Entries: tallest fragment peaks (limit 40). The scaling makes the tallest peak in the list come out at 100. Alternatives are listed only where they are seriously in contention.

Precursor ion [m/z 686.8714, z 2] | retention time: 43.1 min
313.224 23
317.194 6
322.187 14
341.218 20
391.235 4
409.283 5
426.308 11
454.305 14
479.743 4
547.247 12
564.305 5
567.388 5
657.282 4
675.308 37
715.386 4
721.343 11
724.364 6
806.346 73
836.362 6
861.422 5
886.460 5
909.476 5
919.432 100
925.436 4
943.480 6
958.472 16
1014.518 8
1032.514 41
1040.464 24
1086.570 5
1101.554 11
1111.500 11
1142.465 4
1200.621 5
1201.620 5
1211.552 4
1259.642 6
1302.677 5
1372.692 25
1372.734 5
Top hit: IGGLILMQDDAAR - 0.99
PTMs: none; Formula: C58H101N17O19S; Monoisotopic mass: 1371.7180 Da; Intensity explained: 64%; Order taken from the database: G2-L4, A11-R13
Interpreted peaks:
919.432 → y8
806.346 → y7
1032.514 → y9
675.308 → y6
313.224 → a4
341.218 → b4
454.305 → b5
547.247 → y5
426.308 → a5
1259.642 → y12
317.194 → y3
1372.734 → precursor
564.305 → y10-H2O++
567.388 → b6

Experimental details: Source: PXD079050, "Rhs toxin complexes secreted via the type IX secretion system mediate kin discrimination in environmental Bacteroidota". Species sampled: Chryseobacterium nematophagum. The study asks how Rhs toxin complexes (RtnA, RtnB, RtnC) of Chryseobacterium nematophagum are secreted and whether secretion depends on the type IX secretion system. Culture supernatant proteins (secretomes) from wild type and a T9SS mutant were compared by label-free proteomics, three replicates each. Sample conditions: material: culture supernatant (secreted proteins); time: overnight culture; extract: TCA precipitation. The enzyme used for digestion was trypsin. Acquired on timsTOF HT.